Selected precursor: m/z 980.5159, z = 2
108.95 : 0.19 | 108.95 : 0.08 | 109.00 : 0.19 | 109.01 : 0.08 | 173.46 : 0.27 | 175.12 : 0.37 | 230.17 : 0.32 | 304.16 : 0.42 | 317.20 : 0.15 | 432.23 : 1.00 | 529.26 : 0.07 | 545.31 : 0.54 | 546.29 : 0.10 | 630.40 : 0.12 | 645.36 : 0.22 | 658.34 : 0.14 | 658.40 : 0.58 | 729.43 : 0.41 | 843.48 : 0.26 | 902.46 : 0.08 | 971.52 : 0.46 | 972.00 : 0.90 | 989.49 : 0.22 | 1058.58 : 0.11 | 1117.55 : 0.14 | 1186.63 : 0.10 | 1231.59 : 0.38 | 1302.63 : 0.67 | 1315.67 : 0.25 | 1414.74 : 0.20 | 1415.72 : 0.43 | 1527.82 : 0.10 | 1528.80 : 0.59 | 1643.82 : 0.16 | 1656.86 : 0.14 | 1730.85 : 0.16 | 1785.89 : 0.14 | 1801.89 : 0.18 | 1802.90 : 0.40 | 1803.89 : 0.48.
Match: (+229.16)-SDLLANQSQEVLEER, probability 0.99
PTMs: a TMT 6/10/11-plex tag on the N-terminus; Theoretical neutral mass: 1959.0112 Da; Precursor error: +3.1 ppm; Matched intensity: 77%; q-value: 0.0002; Precursor neutral mass: 1959.017 Da; Residues whose order the peaks leave open: none
Fragment annotation: 175.12: y1, 230.17: tag ion, 304.16: y2, 317.20: b1, 432.23: b2, 529.26: y4-NH3, 545.31: b3, 546.29: y4, 630.40: a4, 645.36: y5, 658.40: b4, 729.43: b5, 843.48: b6, 902.46: y7, 972.00: parent-NH3++, 989.49: y8, 1058.58: b8, 1117.55: y9, 1186.63: b9, 1231.59: y10, 1302.63: y11, 1315.67: b10, 1414.74: b11, 1415.72: y12, 1527.82: b12, 1528.80: y13, 1643.82: y14, 1656.86: b13

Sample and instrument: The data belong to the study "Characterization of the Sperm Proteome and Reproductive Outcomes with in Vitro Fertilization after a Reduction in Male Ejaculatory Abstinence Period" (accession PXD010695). The sample derives from Homo sapiens. Sample conditions: material: sperm from semen; clinical group: normal. The digest was prepared with trypsin. Which instrument and fragmentation? Orbitrap Fusion and HCD.